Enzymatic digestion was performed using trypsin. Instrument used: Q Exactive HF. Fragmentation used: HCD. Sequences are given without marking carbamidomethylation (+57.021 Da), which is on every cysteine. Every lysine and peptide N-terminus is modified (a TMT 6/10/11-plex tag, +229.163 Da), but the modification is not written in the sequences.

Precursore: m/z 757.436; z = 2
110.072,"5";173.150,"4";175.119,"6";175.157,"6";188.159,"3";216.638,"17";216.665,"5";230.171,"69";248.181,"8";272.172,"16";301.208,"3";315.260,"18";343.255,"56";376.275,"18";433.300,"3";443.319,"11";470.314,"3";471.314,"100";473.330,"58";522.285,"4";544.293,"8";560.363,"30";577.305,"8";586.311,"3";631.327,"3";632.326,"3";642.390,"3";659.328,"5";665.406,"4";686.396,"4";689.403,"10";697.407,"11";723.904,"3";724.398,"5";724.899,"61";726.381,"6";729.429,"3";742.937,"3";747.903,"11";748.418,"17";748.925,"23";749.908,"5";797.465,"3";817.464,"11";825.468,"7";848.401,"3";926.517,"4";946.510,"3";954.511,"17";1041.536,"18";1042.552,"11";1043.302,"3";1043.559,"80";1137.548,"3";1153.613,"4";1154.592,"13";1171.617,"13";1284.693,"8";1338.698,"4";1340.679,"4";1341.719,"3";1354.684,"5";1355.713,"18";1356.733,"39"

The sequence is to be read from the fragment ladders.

For precursor m/z 757.436 and charge 2+: neutral mass 1512.857 Da.

The y series goes from the C-terminus, and its starting value is water plus a proton (19.018):
y1 376.275: +357.257 = K(+229.16)
y2 473.330: +97.055 = P
y3 560.363: +87.033 = S
y4 689.403: +129.040 = E
y5 817.464: +128.061 = Q
y6 946.510: +129.046 = E
y7 1043.559: +97.049 = P
y8 1171.617: +128.058 = Q
Spacing between the final y ion and MH+: 342.25 = L/I with the terminal +229.16

From a start of one proton (1.007), the b ions read from the N-terminal end:
b1 343.255: +342.248 = L/I with the terminal +229.16
b2 471.314: +128.059 = Q
b4 697.407: +226.093 = a gap consistent with E + P
b5 825.468: +128.061 = Q
b6 954.511: +129.043 = E
b7 1041.536: +87.025 = S
Delta (MH+ - H2O - last b): 454.32 = a gap consistent with K(+229.16) + P

matched_peptide = LQPEQESPK; calculated_mass = 1512.855 Da. Caveat: nothing in these steps tells L from I.

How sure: secure
What each peak is:
  376.275 y1
  473.330 y2
  560.363 y3
  689.403 y4
  817.464 y5
  946.510 y6
  1043.559 y7
  522.285 y7++
  1171.617 y8
  586.311 y8++
  343.255 b1
  471.314 b2
  697.407 b4
  825.468 b5
  954.511 b6
  1041.536 b7
  1153.613 y8-H2O
  1154.592 y8-NH3
  577.305 y8-H2O++
  315.260 a1
  443.319 a2
  926.517 a6
  748.925 p-NH3++
  230.171 whole tag